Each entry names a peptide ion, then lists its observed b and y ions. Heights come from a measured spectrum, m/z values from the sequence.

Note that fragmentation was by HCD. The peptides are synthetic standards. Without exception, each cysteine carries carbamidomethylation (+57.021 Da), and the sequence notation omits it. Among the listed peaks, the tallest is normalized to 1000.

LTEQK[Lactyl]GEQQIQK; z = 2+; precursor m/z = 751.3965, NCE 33
147.113 : 287 y1
215.139 : 185 b2
275.171 : 423 y2
344.182 : 42 b3
388.255 : 254 y3
472.240 : 72 b4
515.780 : 59 y8++
516.314 : 193 y4
579.809 : 45 y9++
644.373 : 176 y5
672.356 : 99 b5
773.415 : 135 y6
830.437 : 1000 y7
858.420 : 31 b7
1030.553 : 523 y8
1158.611 : 110 y9
1287.654 : 184 y10
1388.702 : 40 y11

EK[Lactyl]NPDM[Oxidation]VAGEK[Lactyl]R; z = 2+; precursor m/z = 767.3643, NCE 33
175.119 : 814 y1
330.166 : 442 b2
375.235 : 281 y2
444.209 : 260 b3
504.278 : 56 y3
545.763 : 356 y9++
561.299 : 611 y4
602.785 : 85 y10++
632.336 : 845 y5
731.405 : 303 y6
878.440 : 319 y7
993.467 : 140 y8
1090.520 : 1000 y9
1204.563 : 407 y10

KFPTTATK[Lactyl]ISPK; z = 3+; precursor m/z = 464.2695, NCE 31
147.113 : 1000 y1
222.644 : 97 y4++
244.166 : 709 y2
276.171 : 429 b2
331.198 : 638 y3
373.223 : 159 b3
373.226 : 159 y6++
374.205 : 42 b7++
444.282 : 503 y4
459.269 : 121 y8++
530.805 : 24 b9++
575.319 : 186 b5
622.848 : 16 b11++
644.398 : 457 y5
646.356 : 145 b6
745.445 : 671 y6
816.483 : 229 y7
917.530 : 43 y8
947.520 : 84 b8

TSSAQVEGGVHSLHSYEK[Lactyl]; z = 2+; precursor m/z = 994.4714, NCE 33
110.071 : 406 immonium H
219.134 : 717 y1
347.156 : 308 b4
348.177 : 304 y2
735.331 : 784 y5
848.415 : 298 y6
1072.506 : 573 y8
1228.596 : 355 y10
1285.617 : 1000 y11
1414.660 : 960 y12
1513.728 : 716 y13

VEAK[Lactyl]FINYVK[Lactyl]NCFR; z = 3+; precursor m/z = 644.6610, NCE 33
175.119 : 917 y1
229.118 : 1000 b2
300.155 : 417 b3
322.187 : 276 y2
500.271 : 596 b4
647.340 : 660 b5
760.424 : 285 b6
874.467 : 310 b7
1037.530 : 296 b8

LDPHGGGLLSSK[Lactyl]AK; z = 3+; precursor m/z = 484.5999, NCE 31
147.113 : 1000 y1
218.150 : 124 y2
229.118 : 119 b2
232.119 : 44 b4++
253.153 : 15 y4++
296.669 : 22 y5++
326.171 : 4 b3
374.193 : 132 b8++
418.266 : 112 y3
430.735 : 8 b9++
438.263 : 13 y8++
463.230 : 36 b4
505.298 : 271 y4
563.814 : 90 y11++
592.330 : 696 y5
612.341 : 50 y12++
634.294 : 139 b7
653.344 : 21 b13++
669.854 : 3 y13++
705.414 : 113 y6
747.378 : 181 b8
818.498 : 5 y7
860.462 : 25 b9
932.541 : 19 y9
989.563 : 102 y10
1126.621 : 3 y11

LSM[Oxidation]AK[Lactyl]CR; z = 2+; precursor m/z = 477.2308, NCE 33
175.119 : 866 y1
201.123 : 47 b2
303.655 : 52 y4++
310.160 : 22 b5++
348.159 : 135 b3
419.196 : 163 b4
606.303 : 1000 y4
619.312 : 35 b5

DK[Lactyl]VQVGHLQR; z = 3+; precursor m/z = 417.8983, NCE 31
175.119 : 1000 y1
277.164 : 80 y4++
303.178 : 68 y2
305.675 : 59 y5++
316.150 : 145 b2
355.209 : 117 y6++
415.219 : 51 b3
416.262 : 118 y3
418.717 : 79 b7++
419.238 : 57 y7++
468.772 : 228 y8++
539.288 : 6 b9++
553.320 : 44 y4
568.830 : 23 y9++
610.342 : 197 y5
709.410 : 191 y6
837.469 : 23 y7

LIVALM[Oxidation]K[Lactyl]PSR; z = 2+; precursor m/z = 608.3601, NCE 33
175.119 : 78 y1
227.175 : 913 b2
262.151 : 23 y2
326.244 : 201 b3
353.681 : 88 y5++
359.204 : 339 y3
397.281 : 117 b4
410.223 : 205 y6++
429.262 : 5 b7++
445.742 : 82 y7++
495.276 : 90 y8++
510.365 : 11 b5
551.818 : 5 y9++
559.320 : 322 y4
657.400 : 14 b6
706.355 : 493 y5
819.439 : 498 y6
857.516 : 6 b7
890.476 : 894 y7
989.545 : 1000 y8
1102.629 : 40 y9

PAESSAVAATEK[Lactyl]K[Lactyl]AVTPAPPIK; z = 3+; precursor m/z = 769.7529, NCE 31
147.113 : 366 y1
169.097 : 187 b2
227.655 : 18 y4++
260.197 : 51 y2
298.140 : 135 b3
311.700 : 39 y6++
357.250 : 148 y3
362.224 : 60 y7++
454.302 : 1000 y4
472.204 : 26 b5
525.340 : 43 y5
543.241 : 251 b6
607.799 : 26 b12++
622.392 : 412 y6
642.309 : 335 b7
647.392 : 117 y11++
713.346 : 136 b8
723.440 : 486 y7
762.438 : 9 y13++
784.384 : 122 b9
792.909 : 23 b15++
797.956 : 5 y14++
822.508 : 291 y8
885.431 : 47 b10
893.545 : 561 y9
1014.474 : 30 b11
1093.662 : 299 y10
1214.590 : 194 b12
1293.778 : 62 y11
1422.820 : 22 y12
1485.743 : 17 b14
1523.868 : 31 y13